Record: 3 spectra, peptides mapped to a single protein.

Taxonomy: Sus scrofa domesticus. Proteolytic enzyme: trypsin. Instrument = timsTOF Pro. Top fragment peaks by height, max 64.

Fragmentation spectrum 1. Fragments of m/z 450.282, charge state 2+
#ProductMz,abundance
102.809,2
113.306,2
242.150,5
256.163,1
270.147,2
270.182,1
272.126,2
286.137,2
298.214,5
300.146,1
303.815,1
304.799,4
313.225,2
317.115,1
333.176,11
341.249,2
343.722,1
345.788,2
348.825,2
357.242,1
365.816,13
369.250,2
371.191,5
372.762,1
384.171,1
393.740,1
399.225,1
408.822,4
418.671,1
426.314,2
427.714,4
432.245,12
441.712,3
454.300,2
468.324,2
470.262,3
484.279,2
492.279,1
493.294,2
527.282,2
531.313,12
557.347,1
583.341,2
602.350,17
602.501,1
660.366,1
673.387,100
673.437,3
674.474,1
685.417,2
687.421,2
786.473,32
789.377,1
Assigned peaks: 333.176 [y3+] | 432.245 [y4+] | 531.313 [y5+] | 602.350 [y6+] | 673.387 [y7+] | 786.473 [y8+] | 393.740 [y8++] | 298.214 [b3+] | 369.250 [b4+] | 468.324 [b5+] | 242.150 [int. AAV] | 270.182 [int. AVV] | 399.225 [int. AVVE]
Best candidate: ILAAVVEGK (0.99)

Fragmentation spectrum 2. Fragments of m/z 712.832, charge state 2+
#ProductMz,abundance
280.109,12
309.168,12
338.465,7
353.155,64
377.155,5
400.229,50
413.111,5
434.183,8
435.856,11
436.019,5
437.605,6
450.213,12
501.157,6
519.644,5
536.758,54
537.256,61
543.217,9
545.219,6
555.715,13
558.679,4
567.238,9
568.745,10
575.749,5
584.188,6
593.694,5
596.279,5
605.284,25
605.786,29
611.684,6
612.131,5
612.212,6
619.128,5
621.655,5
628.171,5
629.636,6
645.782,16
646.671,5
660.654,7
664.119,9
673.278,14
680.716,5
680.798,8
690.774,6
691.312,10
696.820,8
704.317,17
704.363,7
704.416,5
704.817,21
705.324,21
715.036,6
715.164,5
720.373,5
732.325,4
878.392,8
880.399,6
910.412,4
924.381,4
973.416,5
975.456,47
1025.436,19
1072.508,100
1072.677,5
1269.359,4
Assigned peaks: 400.229 [y3+] | 878.392 [y7+] | 975.456 [y8+] | 1072.508 [y9+] | 536.758 [y9++] | 605.284 [y10++] | 353.155 [b3+] | 450.213 [b4+] | 910.412 [b8+] | 1025.436 [b9+] | 596.279 [y10-H2O++] | 704.317 [p-NH3++] | 537.256 [y9++ 13C] | 605.786 [y10++ 13C] | 704.817 [p-NH3++ 13C] | 705.324 [p-NH3++ 13C2]
Best candidate: TNHPPFSEDPQR (0.99)

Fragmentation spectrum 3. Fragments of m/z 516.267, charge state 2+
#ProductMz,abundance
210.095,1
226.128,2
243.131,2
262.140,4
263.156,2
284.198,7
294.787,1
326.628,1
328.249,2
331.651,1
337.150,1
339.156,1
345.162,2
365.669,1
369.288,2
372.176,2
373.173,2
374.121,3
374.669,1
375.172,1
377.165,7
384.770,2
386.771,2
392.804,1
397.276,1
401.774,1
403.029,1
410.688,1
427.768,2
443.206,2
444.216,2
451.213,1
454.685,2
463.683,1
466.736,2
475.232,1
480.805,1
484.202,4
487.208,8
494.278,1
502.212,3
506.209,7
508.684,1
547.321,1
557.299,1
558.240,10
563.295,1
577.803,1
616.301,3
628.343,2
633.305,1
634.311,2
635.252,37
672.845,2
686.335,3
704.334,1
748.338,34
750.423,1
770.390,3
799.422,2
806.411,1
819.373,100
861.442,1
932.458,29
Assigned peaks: 262.140 [y2+] | 377.165 [y3+] | 506.209 [y4+] | 635.252 [y5+] | 748.338 [y6+] | 374.669 [y6++] | 819.373 [y7+] | 932.458 [y8+] | 466.736 [y8++] | 284.198 [b3+] | 397.276 [b4+] | 770.390 [b7+] | 365.669 [y6-H2O++] | 369.288 [a4+] | 372.176 [int. LEE] | 373.173 [int. EDK] | 374.121 [int. EED] | 502.212 [int. EEDK]
Best candidate: VLALEEDKD (0.99)

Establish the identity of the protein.
Gag-pol (Q9N1T7).

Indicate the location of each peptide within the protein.
TNHPPFSEDPQR (226-237), ILAAVVEGK (452-460), VLALEEDKD (516-524).

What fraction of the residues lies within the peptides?
covered=30; length=664 residues; coverage=5%